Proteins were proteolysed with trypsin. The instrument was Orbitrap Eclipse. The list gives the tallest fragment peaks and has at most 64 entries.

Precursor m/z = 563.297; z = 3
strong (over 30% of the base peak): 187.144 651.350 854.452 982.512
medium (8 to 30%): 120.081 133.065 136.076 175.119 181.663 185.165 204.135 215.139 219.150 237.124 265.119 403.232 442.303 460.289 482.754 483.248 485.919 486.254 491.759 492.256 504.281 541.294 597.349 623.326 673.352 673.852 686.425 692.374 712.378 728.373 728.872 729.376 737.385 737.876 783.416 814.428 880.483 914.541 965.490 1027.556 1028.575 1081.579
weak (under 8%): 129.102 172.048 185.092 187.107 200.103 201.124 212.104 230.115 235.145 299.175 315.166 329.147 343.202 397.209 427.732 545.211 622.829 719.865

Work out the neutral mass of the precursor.
Multiplying (m/z − 1.00728) by 3 gives a neutral mass of 1686.869 Da.

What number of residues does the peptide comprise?
A total of 15 residues.

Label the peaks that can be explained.
m/z 175.119: y1
m/z 460.289: y4
m/z 597.349: y5
m/z 299.175: y5++
m/z 712.378: y6
m/z 783.416: y7
m/z 854.452: y8
m/z 427.732: y8++
m/z 982.512: y9
m/z 491.759: y9++
m/z 1081.579: y10
m/z 541.294: y10++
m/z 622.829: y11++
m/z 673.352: y12++
m/z 737.385: y13++
m/z 215.139: b2
m/z 343.202: b3
m/z 965.490: y9-NH3
m/z 482.754: y9-H2O++
m/z 483.248: y9-NH3++
m/z 728.373: y13-H2O++
m/z 728.872: y13-NH3++
m/z 187.144: a2
m/z 200.103: int. QA
m/z 212.104: int. QT-H2O
m/z 230.115: int. QT
m/z 237.124: int. TY-CO
m/z 265.119: int. TY
m/z 136.076: immonium Y
m/z 492.256: y9++ 13C
m/z 623.326: y11++ 13C
m/z 673.852: y12++ 13C
m/z 729.376: y13-NH3++ 13C

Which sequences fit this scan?
* TLQTYVQAADHALTR | secure

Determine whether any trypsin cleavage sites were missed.
No site was missed.